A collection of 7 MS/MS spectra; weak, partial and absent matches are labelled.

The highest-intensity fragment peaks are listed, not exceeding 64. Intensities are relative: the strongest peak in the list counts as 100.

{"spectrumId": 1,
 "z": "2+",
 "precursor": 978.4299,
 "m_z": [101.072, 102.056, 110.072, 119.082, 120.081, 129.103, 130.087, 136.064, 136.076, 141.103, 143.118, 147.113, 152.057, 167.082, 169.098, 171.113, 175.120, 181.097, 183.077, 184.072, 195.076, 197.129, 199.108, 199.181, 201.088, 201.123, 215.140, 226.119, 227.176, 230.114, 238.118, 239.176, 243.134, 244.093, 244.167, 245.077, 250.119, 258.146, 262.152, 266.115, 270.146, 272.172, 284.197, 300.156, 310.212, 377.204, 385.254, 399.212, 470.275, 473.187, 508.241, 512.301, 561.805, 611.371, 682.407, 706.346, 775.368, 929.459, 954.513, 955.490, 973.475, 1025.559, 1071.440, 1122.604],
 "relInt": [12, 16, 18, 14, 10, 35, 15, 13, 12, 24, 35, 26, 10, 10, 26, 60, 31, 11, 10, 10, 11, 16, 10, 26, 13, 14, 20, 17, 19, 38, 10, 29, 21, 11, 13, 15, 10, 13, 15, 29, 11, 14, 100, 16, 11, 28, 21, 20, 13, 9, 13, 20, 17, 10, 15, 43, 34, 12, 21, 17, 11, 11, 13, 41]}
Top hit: GLLLEDDEPTS[+79.9663]PTMTEK
Confidence: highly likely, 95%
Lower-ranked matches: none
Stretches of unproven order: G1-L2, L4-E8, P9-S11, P12-T13, T15-E16
Peak assignments: Imm-E at 102.056, y1-H2O at 129.103, y1-NH3 at 130.087, a2 at 143.118, y1 at 147.113, b2 at 171.113, y2-H2O at 258.146, b3 at 284.197, y3 at 377.204, int(LEDD) at 473.187, y4 at 508.241, y6 at 706.346, y7-H3PO4 at 775.368, y9-H3PO4 at 973.475, y9 at 1071.440

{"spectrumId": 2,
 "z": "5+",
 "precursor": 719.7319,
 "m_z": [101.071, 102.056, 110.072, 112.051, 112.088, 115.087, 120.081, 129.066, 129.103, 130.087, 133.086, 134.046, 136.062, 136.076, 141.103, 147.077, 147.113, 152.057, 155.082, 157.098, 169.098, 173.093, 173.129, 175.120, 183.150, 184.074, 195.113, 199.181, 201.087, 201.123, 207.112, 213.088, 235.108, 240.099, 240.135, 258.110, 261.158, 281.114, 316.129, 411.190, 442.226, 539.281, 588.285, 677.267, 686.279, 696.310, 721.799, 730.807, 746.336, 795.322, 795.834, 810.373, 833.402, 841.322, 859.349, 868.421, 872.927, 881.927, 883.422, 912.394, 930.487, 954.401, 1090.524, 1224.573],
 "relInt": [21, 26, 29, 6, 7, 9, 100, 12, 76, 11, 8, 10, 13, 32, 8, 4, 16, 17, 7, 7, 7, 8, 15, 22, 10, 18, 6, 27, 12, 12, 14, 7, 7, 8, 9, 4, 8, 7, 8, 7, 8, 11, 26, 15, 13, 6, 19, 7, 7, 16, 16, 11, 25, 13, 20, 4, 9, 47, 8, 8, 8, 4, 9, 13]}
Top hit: no reliable match

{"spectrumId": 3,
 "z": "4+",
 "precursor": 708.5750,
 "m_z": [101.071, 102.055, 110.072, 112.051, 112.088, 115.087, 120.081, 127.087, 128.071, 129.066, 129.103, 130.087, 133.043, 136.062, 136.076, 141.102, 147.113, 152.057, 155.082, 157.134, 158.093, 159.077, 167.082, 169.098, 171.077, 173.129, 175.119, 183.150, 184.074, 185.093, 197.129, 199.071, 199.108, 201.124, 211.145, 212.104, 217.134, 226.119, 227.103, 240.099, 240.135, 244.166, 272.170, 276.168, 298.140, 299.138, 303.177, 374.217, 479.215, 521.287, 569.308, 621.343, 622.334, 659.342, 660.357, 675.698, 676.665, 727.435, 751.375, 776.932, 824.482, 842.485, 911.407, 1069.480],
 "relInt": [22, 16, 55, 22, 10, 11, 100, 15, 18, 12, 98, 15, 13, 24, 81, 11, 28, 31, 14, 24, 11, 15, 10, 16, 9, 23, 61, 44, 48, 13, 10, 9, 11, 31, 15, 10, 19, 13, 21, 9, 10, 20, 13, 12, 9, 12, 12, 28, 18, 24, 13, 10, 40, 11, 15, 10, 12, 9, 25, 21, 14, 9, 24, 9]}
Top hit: no peptide assigned

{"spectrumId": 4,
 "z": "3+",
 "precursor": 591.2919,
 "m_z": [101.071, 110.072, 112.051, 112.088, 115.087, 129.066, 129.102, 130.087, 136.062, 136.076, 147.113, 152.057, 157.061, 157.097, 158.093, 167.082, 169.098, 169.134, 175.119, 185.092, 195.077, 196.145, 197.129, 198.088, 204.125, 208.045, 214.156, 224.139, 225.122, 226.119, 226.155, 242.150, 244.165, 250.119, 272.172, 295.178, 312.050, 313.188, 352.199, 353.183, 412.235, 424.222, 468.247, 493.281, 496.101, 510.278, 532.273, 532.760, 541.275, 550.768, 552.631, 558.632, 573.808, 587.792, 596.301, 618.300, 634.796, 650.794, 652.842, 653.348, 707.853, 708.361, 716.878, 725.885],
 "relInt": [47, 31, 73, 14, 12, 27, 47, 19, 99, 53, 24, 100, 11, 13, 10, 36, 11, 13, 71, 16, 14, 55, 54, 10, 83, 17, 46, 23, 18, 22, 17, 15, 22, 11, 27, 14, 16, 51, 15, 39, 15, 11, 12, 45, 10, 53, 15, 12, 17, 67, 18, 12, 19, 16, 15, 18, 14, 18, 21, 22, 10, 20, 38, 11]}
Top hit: unidentified

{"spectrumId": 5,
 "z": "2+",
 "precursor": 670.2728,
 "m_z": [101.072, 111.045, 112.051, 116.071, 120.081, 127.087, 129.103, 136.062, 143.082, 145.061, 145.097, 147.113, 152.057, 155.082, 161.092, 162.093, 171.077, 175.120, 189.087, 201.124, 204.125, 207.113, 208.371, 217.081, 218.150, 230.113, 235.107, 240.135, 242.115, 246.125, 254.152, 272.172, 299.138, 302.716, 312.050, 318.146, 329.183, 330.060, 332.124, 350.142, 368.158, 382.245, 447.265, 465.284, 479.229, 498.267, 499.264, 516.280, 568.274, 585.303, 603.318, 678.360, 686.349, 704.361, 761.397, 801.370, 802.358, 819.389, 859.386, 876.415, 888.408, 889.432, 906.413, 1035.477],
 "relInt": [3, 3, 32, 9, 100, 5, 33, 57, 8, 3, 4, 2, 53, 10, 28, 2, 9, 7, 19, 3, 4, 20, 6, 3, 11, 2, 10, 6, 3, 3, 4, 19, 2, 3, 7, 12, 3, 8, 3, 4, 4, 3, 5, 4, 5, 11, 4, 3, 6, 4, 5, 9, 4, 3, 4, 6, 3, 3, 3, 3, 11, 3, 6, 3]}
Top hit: TSFSDTSS[+79.9663]TQKA
Confidence: about even, 60%
Lower-ranked matches: TSFSDTS[+79.9663]STQKA - less likely, 25%; TSFSDT[+79.9663]SSTQKA - less likely, 5%
These differ only in where the modification sits.
Peak assignments, taking the likeliest candidate: Imm-Q at 101.072, Imm-F at 120.081, a2 at 161.092, a2 iso1 at 162.093, b2-H2O at 171.077, b2 at 189.087, y2-NH3 at 201.124, y2 at 218.150, b3-H2O at 318.146, y3-NH3 at 329.183, y4 at 447.265, y5-H3PO4 at 516.280, y6-H3PO4 at 603.318, y7-H3PO4 at 704.361, y7 at 802.358, y8-H3PO4 at 819.389, y9-H3PO4 at 906.413

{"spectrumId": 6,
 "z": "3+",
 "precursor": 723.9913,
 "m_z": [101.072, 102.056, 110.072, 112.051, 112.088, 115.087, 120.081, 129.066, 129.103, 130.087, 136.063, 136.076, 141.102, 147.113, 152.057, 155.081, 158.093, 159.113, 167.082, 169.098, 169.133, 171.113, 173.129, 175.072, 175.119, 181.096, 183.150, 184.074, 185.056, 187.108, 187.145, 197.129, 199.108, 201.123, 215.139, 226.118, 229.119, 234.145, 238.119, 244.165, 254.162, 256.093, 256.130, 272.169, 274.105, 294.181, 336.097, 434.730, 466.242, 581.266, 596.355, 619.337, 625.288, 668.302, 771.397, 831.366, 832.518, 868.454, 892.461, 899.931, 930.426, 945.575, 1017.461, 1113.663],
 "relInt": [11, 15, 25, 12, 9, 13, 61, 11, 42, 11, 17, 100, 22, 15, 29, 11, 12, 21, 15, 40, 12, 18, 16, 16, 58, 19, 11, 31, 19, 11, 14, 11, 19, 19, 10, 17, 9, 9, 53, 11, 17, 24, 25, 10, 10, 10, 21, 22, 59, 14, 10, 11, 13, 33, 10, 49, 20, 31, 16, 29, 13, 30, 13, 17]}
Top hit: SSVPRPQS[+79.9663]AYSVYSDFGSR
Confidence: highly likely, 90%
Lower-ranked matches: none
Stretches of unproven order: V3-Y10, F16-S18
Peak assignments: Imm-Q at 101.072, Imm-R-NH3 at 112.088, Imm-F at 120.081, Imm-Y at 136.076, y1-NH3 at 158.093, b2 at 175.072, y1 at 175.119, b3-H2O at 256.130, y4 at 466.242, y5 at 581.266, y6 at 668.302, y7 at 831.366, b9-H3PO4 at 892.461, y16-H3PO4 2+ at 899.931, y8 at 930.426, y9 at 1017.461

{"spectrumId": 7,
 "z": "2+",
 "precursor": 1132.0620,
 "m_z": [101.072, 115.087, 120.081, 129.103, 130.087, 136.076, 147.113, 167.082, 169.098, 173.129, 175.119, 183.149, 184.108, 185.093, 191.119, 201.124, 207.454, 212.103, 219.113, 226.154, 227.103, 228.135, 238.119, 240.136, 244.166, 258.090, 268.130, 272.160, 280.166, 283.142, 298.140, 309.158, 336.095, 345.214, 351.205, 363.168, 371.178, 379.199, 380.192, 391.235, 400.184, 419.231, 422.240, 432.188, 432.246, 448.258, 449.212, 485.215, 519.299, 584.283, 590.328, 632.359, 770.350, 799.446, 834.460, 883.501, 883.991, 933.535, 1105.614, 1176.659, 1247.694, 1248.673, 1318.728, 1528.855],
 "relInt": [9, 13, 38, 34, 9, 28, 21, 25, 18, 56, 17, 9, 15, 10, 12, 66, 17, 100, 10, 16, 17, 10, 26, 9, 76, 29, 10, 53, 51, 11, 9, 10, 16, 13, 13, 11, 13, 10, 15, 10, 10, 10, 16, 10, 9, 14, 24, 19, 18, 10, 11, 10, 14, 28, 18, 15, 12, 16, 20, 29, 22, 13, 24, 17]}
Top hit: TSPNPAS[+79.9663]PLAAATAVTTSLSTPK
Confidence: almost certain, 99%
Lower-ranked matches: none
Stretches of unproven order: T1-N4, P5-S7, P8-L9, T13-A14, S18-L19
Peak assignments: y1-H2O at 129.103, y1-NH3 at 130.087, y1 at 147.113, y2-H2O at 226.154, y2 at 244.166, b3-H2O at 268.130, int(TAV) at 272.160, int(NPA) at 283.142, int(PNP) at 309.158, int(PAS[+79.9663]) at 336.095, y3 at 345.214, int(PNPA) at 380.192, b4 at 400.184, y4 at 432.246, y6 at 632.359, y17-H3PO4 2+ at 799.446, y8 at 834.460, y19-H3PO4 2+ at 883.501, y19-H3PO4 2+ iso1 at 883.991, y9 at 933.535, y11 at 1105.614, y12 at 1176.659, y13 at 1247.694, y14 at 1318.728, y16 at 1528.855

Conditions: Biological source: Neurospora crassa. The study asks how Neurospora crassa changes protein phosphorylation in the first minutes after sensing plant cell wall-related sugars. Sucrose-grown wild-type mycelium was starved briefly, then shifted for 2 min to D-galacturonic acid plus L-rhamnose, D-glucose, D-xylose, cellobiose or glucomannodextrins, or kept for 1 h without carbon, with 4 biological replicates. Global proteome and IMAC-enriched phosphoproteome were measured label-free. MS used: Q Exactive.